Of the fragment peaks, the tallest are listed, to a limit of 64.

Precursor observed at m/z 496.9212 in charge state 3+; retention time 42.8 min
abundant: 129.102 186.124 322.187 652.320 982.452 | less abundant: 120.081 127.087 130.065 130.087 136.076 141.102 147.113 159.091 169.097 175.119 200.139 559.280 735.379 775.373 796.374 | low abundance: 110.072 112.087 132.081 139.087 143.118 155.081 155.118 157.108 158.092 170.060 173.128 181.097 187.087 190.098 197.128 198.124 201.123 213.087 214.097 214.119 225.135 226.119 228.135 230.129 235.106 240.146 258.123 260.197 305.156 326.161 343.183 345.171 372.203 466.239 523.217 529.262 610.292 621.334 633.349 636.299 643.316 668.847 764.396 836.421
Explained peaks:
y1 175.119
y2 322.187
y7 775.373
y8^2 466.239
y9^2 559.280
y10^2 652.320
b2 186.124
b3 372.203
y1-18 157.108
y1-17 158.092
y10-18^2 643.316
b2-17 169.097
GP-28 internal 127.087
GP internal 155.081
PD internal 213.087
imm(R-17) 112.087
imm(F) 120.081
imm(W) 159.091
Putative peptide: GKWWRPSGPDFR
P(correct): 0.99
Also possible: -
Modifications: none; Chemical formula: C70H97N21O16; Theoretical neutral mass: 1487.7422 Da; Error: -0.3 ppm; Intensity explained: 48%; Protein: Sclerostin (SOST, Q9BQB4); Location: 122-133; Observed mass: 1487.742 Da; Residues the ladder does not order: G1-K2, P6-D10

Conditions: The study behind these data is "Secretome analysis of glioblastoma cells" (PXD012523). Material from Homo sapiens was analysed. The sample: strain: LN308 glioblastoma cell line; material: conditioned medium (secretome); medium: serum-free DMEM; extract: ethanol-precipitated proteins, tryptic digest. Protease for the digest: trypsin. Instrument = Q Exactive; fragmentation = HCD.